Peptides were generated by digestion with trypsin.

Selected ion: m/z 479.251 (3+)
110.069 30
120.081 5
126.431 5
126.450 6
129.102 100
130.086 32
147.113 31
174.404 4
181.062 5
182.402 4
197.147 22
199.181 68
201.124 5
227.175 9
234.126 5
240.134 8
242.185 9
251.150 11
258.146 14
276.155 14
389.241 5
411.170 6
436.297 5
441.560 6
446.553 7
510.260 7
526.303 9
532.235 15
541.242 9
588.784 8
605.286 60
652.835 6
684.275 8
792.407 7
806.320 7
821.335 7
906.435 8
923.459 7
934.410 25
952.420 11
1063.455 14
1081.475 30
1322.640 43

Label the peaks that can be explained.
147.113 is y(1) | 276.155 is y(2) | 389.241 is y(3) | 526.303 is y(4) | 792.407 is y(6) | 952.420 is y(7) | 1081.475 is y(8) | 541.242 is y(8)^2 | 605.286 is y(9)^2 | 1322.640 is y(10) | 227.175 is b(2) | 129.102 is y(1)-H2O | 130.086 is y(1)-NH3 | 258.146 is y(2)-H2O | 934.410 is y(7)-H2O | 1063.455 is y(8)-H2O | 532.235 is y(8)-H2O^2 | 652.835 is y(10)-H2O^2 | 199.181 is a(2) | 242.185 is int. LK | 251.150 is int. HL | 110.069 is imm(H)

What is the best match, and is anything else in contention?
#1 LLKEC[Carbamidomethyl]HEHLEK 0.99

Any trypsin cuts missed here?
1 left uncut: after K3.